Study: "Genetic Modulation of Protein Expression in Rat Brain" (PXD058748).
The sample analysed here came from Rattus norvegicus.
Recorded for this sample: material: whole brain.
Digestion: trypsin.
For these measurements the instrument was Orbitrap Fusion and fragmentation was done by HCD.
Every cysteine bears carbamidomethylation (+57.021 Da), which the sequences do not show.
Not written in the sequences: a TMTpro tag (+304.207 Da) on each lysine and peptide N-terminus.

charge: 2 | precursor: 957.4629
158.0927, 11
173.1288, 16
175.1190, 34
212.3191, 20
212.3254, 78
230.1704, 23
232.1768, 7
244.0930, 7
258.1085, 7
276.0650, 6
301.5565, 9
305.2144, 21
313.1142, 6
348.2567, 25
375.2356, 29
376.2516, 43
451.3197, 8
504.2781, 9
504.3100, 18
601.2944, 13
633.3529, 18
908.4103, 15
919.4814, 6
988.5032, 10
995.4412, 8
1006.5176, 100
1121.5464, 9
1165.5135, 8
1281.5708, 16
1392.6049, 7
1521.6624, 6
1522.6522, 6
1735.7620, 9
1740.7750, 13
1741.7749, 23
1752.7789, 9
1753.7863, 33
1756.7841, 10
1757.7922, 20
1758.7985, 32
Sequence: AQECDSSTLNESIR
Reliability: 99%
Mods: only the fixed ones; Formula: C70[13C]7H129N21[15N]2O31S; Monoisotopic mass: 1912.9121 Da; Matched intensity: 57%; Protein: Protein YIPF6 (Yipf6, Q4QQU5); Position in protein: 46-59; Residues the ladder does not order: S7-N10, S12-I13
Interpreted peaks:
158.0927, 11 = y1-NH3
173.1288, 16 = unassigned
175.1190, 34 = y1
212.3191, 20 = unassigned
212.3254, 78 = unassigned
230.1704, 23 = unassigned
232.1768, 7 = unassigned
244.0930, 7 = internal-NE
258.1085, 7 = internal-QE
276.0650, 6 = internal-CD
301.5565, 9 = unassigned
305.2144, 21 = cleaved tag
313.1142, 6 = unassigned
348.2567, 25 = a1
375.2356, 29 = y3
376.2516, 43 = b1
451.3197, 8 = unassigned
504.2781, 9 = y4
504.3100, 18 = b2
601.2944, 13 = y5-NH3
633.3529, 18 = b3
908.4103, 15 = b5
919.4814, 6 = y8
988.5032, 10 = y9-H2O
995.4412, 8 = b6
1006.5176, 100 = y9
1121.5464, 9 = y10
1165.5135, 8 = b8-H2O
1281.5708, 16 = y11
1392.6049, 7 = y12-H2O
1521.6624, 6 = unassigned
1522.6522, 6 = b11-NH3
1735.7620, 9 = unassigned
1740.7750, 13 = unassigned
1741.7749, 23 = unassigned
1752.7789, 9 = unassigned
1753.7863, 33 = unassigned
1756.7841, 10 = unassigned
1757.7922, 20 = unassigned
1758.7985, 32 = unassigned